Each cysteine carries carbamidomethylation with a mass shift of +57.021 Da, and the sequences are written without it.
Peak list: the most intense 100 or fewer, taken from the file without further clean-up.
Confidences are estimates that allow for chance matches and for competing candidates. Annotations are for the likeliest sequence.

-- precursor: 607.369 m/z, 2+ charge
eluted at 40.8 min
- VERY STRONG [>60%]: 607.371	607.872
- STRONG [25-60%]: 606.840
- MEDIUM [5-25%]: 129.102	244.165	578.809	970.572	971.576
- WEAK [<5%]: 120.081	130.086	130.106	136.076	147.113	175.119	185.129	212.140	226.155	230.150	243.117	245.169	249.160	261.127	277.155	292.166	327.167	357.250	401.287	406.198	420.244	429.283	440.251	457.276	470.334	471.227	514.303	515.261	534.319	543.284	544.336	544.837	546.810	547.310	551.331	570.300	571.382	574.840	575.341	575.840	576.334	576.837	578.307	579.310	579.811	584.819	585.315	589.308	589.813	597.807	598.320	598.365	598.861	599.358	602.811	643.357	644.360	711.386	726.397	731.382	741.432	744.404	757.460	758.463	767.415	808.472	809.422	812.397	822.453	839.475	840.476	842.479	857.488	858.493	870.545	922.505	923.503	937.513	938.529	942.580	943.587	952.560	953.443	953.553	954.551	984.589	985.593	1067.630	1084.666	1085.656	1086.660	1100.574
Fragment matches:
  147.11 y1 +K
  244.17 y2 +P
  357.25 y3 +I
  470.33 y4 +I
  571.38 y5 +T
  757.46 y6 +W
  870.55 y7 +I
  984.59 y8 +N
  230.15 b2 +KT
  457.28 b4 +NI
  643.36 b5 +W
  744.40 b6 +T
  857.49 b7 +I
  970.57 b8 +I
  1067.63 b9 +P
  534.32 b9(2+)
  129.10 y1-18
  130.09 y1-17
  226.16 y2-18
  212.14 b2-18
  327.17 b3-17
  440.25 b4-17
  726.40 b6-18
  839.48 b7-18
  420.24 b7-18(2+)
  952.56 b8-18
  953.55 b8-17
  429.28 a4
  942.58 a8
  598.37 p-18(2+)
  598.86 p-17(2+)
  607.37 p(2+)
  514.30 internal-IWTI
  515.26 internal-TNIW
  130.11 y1-18 isotope
  245.17 y2 isotope
  599.36 p-17(2+) isotope
  607.87 p(2+) isotope
  644.36 b5 isotope
  758.46 y6 isotope
  840.48 b7-18 isotope
  858.49 b7 isotope
  943.59 a8 isotope
  954.55 b8-17 isotope
  971.58 b8 isotope
  985.59 y8 isotope
Peptide call: KTNIWTIIPK (confidence 99%)
Modified residues: none
Formula: C58H96N14O14
Theoretical neutral mass: 1212.7230 Da
Measured neutral mass: 1212.723 Da

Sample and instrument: The sample: run type: standard. Which fragmentation method? HCD. No biological sample was used; the peptides were synthesised.